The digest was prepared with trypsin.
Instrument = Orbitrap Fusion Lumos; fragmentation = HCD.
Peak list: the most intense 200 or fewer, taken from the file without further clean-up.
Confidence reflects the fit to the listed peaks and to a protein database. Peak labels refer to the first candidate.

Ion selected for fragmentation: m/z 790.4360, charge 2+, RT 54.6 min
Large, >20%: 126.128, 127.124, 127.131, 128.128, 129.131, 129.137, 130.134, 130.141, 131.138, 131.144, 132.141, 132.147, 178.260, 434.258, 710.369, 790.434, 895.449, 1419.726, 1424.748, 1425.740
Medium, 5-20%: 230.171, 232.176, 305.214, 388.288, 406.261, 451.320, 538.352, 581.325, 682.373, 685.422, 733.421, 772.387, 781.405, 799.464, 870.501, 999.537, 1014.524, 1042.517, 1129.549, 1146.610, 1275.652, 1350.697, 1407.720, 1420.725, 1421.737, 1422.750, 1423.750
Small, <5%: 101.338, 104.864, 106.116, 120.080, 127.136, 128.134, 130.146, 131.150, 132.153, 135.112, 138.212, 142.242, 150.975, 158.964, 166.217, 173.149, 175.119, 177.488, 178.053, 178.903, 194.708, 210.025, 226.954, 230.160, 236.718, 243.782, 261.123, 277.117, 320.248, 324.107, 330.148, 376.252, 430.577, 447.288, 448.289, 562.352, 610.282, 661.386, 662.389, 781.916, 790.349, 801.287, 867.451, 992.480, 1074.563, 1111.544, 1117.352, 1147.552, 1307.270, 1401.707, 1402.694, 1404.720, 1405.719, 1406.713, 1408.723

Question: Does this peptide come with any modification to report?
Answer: Yes, modified as follows: a TMTpro tag on the N-terminus and a TMTpro tag on K8.

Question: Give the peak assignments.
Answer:
* 451.32 = y1
* 538.35 = y2
* 685.42 = y3
* 799.46 = y4
* 870.50 = y5
* 999.54 = y6
* 1146.61 = y7
* 434.26 = b1
* 581.33 = b2
* 710.37 = b3
* 781.41 = b4
* 895.45 = b5
* 1042.52 = b6
* 1129.55 = b7
* 1111.54 = b7-H2O
* 406.26 = a1
* 682.37 = a3
* 867.45 = a5
* 1014.52 = a6
* 781.92 = precursor-NH3²⁺
* 790.43 = precursor²⁺
* 277.12 = internal FE
* 120.08 = immonium F
* 305.21 = cleaved tag
* 126.13 = reporter
* 127.12 = reporter
* 127.13 = reporter
* 127.14 = reporter
* 128.13 = reporter
* 128.13 = reporter
* 129.13 = reporter
* 129.14 = reporter
* 130.13 = reporter
* 130.14 = reporter
* 130.15 = reporter
* 131.14 = reporter
* 131.14 = reporter
* 131.15 = reporter
* 132.14 = reporter
* 132.15 = reporter
* 132.15 = reporter

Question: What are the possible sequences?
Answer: [TMTpro]-EFEANFSK[TMTpro]
Match probability: 0.99

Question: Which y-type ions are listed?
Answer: y1, y2, y3, y4, y5, y6 and y7.

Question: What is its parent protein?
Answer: Transcription termination factor 2, mitochondrial (Mterf2, Q8BKY8), residues 358 to 365.